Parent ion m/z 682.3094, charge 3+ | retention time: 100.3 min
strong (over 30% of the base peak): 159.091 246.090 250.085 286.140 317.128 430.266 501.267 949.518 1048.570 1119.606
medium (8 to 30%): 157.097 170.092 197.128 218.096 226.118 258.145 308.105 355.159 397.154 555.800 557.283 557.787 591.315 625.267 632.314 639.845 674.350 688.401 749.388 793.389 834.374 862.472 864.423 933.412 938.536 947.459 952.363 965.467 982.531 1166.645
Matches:
#1 IGEVHEGAATM(+15.99)DWMPQEK, fairly confident
#2 IGEVHEGAATMDWM(+15.99)PQEK, doubtful
Theoretical neutral mass: 2043.9030 Da; Mass error: +1.6 ppm; Protein: Elongation factor G (fusA, O66428); Measured neutral mass: 2043.906 Da; Residues whose order the peaks leave open: I1-A8, D12-W13, P15-K18
Ions assigned (top candidate):
* 159.09 = imm(W)
* 258.15 = y2-H2O
* 286.14 = GEV internal
* 355.16 = PQE internal
* 501.27 = y4
* 632.31 = y5
* 793.39 = b8
* 864.42 = b9
* 933.41 = y7
* 947.46 = b10-H2O
* 965.47 = b10
Looks chimeric with: NMAVSLTMSPSVK/2 at m/z 682.85, with b2 246.09, b3 317.13, y4 430.27, y7 749.39, y8 862.47, y10 1048.57, y11 1119.61

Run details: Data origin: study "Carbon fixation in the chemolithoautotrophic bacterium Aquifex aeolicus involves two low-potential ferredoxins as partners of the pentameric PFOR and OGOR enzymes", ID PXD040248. The biological material was derived from Aquifex aeolicus. Experimental condition: strain: VF5; material: cells; medium: SME mineral medium with thiosulfate under H2/CO2; time: late exponential phase; extract: total protein extract (5% SDS), S-Trap digestion. Digestion enzyme: trypsin. Instrument: Q Exactive; fragmentation: HCD.